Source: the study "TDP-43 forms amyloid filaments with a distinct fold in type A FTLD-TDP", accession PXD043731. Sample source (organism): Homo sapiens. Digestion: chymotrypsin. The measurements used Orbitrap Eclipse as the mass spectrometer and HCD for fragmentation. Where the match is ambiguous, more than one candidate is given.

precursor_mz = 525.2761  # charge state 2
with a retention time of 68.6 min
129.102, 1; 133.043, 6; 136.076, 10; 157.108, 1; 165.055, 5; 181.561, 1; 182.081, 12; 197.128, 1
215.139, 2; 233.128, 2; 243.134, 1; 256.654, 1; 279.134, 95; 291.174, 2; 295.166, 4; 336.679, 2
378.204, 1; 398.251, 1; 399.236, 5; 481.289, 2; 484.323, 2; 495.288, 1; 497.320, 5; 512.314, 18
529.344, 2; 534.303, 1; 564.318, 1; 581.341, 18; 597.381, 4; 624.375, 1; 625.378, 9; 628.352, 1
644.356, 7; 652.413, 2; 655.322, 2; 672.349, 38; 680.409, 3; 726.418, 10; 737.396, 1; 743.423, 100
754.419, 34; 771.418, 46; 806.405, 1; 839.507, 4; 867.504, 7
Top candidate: REIIC[Carbamidomethyl]VPY
Est. probability: 50%
Other candidates: RELIC[Carbamidomethyl]VPY (prob. 50%)
I/L variants: identical fragment masses.
Observed mass: 1048.538 Da
Peak assignments, assuming the first: {"immonium C(cam)": 133.043, "immonium Y": 136.076, "y(1)": 182.081, "VP internal": 197.128, "EI-CO internal": 215.139, "EI internal": 243.134, "y(2)": 279.134, "b(5)^2+": 336.679, "y(3)": 378.204, "b(3)": 399.236, "a(4)": 484.323, "b(4)-NH3": 495.288, "b(4)": 512.314, "a(5)": 644.356, "b(5)-NH3": 655.322, "b(5)": 672.349, "a(6)": 743.423, "b(6)": 771.418}